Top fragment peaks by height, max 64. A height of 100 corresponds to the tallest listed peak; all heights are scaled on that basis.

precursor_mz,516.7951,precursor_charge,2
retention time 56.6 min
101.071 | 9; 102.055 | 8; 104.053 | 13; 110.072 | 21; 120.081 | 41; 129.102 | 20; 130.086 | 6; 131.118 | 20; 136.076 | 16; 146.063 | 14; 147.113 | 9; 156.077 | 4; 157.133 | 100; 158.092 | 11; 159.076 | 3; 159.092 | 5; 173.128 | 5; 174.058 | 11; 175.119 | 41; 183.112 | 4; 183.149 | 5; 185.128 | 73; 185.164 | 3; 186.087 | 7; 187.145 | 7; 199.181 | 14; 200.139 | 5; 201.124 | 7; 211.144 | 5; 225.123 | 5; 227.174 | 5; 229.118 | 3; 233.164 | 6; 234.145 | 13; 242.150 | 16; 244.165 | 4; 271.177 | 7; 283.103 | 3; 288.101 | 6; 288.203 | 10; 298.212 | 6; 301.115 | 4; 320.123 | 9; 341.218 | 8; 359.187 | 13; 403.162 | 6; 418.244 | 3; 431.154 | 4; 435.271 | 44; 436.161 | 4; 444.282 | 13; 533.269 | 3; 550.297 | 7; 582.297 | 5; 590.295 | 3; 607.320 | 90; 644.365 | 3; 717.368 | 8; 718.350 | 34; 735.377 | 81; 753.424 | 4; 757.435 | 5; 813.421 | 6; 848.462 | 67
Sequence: ALLQGDFIR
Estimated probability: 99%
Modified residues: none
Chemical formula: C47H77N13O13
Precursor mass error: -0.7 ppm
Ion assignments: 157.13 -> a2+; 607.32 -> y5+; 735.38 -> y6+; 185.13 -> b2+; 848.46 -> y7+; 435.27 -> y3+; 120.08 -> imm F; 175.12 -> y1+; 718.35 -> y6-NH3+; 242.15 -> internal LQ; 199.18 -> internal LL-CO; 359.19 -> y6-H2O++; 158.09 -> y1-NH3+; 288.20 -> y2+; 320.12 -> internal GDF; 101.07 -> imm Q; 717.37 -> y6-H2O+; 271.18 -> y2-NH3+; 186.09 -> internal QG; 550.30 -> y4+; 298.21 -> b3+; 227.17 -> internal LL; 301.12 -> internal QGD; 418.24 -> y3-NH3+; 590.30 -> y5-NH3+; 533.27 -> y4-NH3+

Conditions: This sample is of Drosophila melanogaster origin. Proteins were proteolysed with trypsin. The instrument in this experiment was Q Exactive; ions were fragmented by HCD.